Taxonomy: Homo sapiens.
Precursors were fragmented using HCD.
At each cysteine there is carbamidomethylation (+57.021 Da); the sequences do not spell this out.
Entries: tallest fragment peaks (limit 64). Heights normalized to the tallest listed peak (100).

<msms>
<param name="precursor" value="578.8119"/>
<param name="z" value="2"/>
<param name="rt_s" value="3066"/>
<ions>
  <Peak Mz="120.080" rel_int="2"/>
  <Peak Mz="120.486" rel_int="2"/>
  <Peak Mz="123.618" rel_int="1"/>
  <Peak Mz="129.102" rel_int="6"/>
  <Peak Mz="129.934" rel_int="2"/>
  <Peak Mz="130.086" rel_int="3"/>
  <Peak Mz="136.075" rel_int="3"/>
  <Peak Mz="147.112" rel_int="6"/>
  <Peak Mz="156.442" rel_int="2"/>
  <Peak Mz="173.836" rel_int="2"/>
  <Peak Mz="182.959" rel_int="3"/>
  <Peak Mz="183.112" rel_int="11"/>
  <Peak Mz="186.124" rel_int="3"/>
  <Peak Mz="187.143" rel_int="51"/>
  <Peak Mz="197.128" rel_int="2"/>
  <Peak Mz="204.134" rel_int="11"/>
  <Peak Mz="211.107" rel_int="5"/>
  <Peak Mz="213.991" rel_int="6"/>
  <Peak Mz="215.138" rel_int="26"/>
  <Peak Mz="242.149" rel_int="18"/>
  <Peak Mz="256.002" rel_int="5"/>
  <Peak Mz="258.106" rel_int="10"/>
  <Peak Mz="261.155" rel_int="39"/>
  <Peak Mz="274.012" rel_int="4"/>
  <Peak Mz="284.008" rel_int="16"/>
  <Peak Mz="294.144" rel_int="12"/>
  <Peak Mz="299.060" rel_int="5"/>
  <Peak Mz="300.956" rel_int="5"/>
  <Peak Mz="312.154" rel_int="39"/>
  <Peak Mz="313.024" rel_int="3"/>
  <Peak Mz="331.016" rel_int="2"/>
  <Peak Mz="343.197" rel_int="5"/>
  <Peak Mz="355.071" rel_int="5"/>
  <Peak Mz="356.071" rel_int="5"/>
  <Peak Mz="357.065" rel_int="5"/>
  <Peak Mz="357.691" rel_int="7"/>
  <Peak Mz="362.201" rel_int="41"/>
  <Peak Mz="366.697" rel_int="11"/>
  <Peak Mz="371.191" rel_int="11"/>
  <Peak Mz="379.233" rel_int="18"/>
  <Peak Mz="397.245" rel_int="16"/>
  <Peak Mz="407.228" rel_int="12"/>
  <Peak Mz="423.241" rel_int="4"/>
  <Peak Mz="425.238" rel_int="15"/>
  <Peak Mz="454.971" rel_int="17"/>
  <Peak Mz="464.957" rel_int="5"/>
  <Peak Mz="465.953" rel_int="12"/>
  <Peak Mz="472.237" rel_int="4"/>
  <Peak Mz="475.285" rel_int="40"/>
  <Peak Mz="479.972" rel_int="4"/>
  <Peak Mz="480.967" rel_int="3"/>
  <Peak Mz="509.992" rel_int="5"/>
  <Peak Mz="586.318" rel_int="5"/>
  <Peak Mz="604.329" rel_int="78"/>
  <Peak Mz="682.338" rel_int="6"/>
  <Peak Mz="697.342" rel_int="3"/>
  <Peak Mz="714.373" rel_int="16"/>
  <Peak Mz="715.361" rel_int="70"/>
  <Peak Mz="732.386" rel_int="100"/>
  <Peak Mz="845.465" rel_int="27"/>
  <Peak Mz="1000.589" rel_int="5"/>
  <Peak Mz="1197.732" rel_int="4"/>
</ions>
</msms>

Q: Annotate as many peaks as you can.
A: {"147.112": "y1", "204.134": "y2", "261.155": "y3", "362.201": "y4", "475.285": "y5", "604.329": "y6", "732.386": "y7", "366.697": "y7++", "845.465": "y8", "423.241": "y8++", "211.107": "b2", "312.154": "b3", "425.238": "b4", "682.338": "b6", "129.102": "y1-H2O", "130.086": "y1-NH3", "186.124": "y2-H2O", "586.318": "y6-H2O", "714.373": "y7-H2O", "715.361": "y7-NH3", "357.691": "y7-H2O++", "294.144": "b3-H2O", "407.228": "b4-H2O", "183.112": "a2", "397.245": "a4", "187.143": "internal TL-CO", "197.128": "internal TL-H2O", "215.138": "internal TL", "242.149": "internal LQ", "258.106": "internal QE", "343.197": "internal TLQ", "371.191": "internal LQE", "472.237": "internal TLQE"}

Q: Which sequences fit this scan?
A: (pyro)-QVTLQELTGGK - confident